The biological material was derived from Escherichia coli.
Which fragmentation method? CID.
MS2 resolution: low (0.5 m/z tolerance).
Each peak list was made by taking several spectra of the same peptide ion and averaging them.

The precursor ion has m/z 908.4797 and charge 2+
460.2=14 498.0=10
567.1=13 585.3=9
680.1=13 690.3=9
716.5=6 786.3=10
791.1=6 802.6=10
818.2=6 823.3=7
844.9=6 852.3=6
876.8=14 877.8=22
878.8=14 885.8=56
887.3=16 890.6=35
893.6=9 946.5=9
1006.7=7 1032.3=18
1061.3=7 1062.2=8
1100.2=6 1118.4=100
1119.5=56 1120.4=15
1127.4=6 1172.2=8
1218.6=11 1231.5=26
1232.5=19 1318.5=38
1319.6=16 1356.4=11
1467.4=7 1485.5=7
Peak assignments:
460.2,y4
690.3,y6 +MV
818.2,y7 +Q
946.5,y8 +Q
1061.3,y9 +D
1118.4,y10 +G
1231.5,y11 +I
1318.5,y12 +S
716.5,y13++ +L
802.6,y15++ +GD
585.3,b6
1485.5,b14
567.1,b6-H2O
852.3,b9-H2O
1119.5,y10 M+1
1232.5,y11 M+1
1319.6,y12 M+1
Proposed sequence: LVGDLSIGDQQMVEIAK
Estimated probability: 99%
Other contenders: none
Chemical formula: C78H134N20O27S
Monoisotopic mass: 1814.9448 Da
Backbone bonds with an ion: 11 of 16
Protein: Ribose import ATP-binding protein RbsA (rbsA, P04983)
Position in protein: 138-154
Organism: Escherichia coli
Residues the ladder does not order: L1-V2, G3-D4, M12-V13, I15-K17